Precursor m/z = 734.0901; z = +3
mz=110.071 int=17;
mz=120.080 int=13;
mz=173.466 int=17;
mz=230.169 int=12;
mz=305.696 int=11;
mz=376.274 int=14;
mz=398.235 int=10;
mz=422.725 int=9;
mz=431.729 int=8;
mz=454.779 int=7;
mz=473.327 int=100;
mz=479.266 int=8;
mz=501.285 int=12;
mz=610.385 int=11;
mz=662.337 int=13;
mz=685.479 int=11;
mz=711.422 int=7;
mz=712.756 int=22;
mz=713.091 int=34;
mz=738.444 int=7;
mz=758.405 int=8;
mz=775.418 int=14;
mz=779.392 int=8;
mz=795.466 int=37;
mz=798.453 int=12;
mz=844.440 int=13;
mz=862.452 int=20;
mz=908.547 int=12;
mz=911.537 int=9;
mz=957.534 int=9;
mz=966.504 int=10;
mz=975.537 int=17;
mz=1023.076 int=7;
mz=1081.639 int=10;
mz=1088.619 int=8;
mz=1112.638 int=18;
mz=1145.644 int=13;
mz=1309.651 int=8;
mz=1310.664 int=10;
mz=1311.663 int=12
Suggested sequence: [+229.1629]-M[+15.9949]EGVISIIGFLGGAHPK[+229.1629]
Certainty: 0.99
Mods: a TMT 6/10/11-plex tag on the N-terminus, oxidation on M1 and a TMT 6/10/11-plex tag on K17
Elemental formula: C95[13C]8H168N22[15N]2O26S
Calculated mass: 2199.2491 Da
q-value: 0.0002
Source protein: Alcohol dehydrogenase-like protein (CTHT_0049370, G0SB93)
Position in protein: 259-275
Species: Chaetomium thermophilum
Order not fixed by the main ion series: M1-V4, G13-A14
Peak identities: y2 (473.327); y6 (795.466); p-CH4SO 3+ M+1 (713.091); p-CH4SO 3+ (712.756); b6 (862.452); y9 (1112.638); b7 (975.537); imm(H) (110.071); y1 (376.274); b5 (775.418); imm(F) (120.080); b4 (662.337); b9 (1145.644); b6-H2O (844.440); tag ion (230.169); b6-CH4SO (798.453); y7 (908.547); y3 (610.385); y3 2+ (305.696); y6 2+ (398.235); b9-CH4SO (1081.639); b7-H2O (957.534); b7-CH4SO (911.537); b8 (1088.619); y5 (738.444); y7 2+ (454.779); b5-CH4SO (711.422)

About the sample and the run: Organism: Thermochaetoides thermophila. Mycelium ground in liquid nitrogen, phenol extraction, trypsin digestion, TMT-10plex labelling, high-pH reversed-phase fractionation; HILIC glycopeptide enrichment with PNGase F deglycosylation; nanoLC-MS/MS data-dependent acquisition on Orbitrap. Experimental condition: strain: CGMCC 3.17990; material: mycelium; medium: CCM medium; time: 3 days growth; temperature: 30, 50 and 55 °C mixed in one TMT set; fraction: 10. The peptides come from proteins digested with trypsin. The instrument in this experiment was Q Exactive Plus; ions were fragmented by HCD.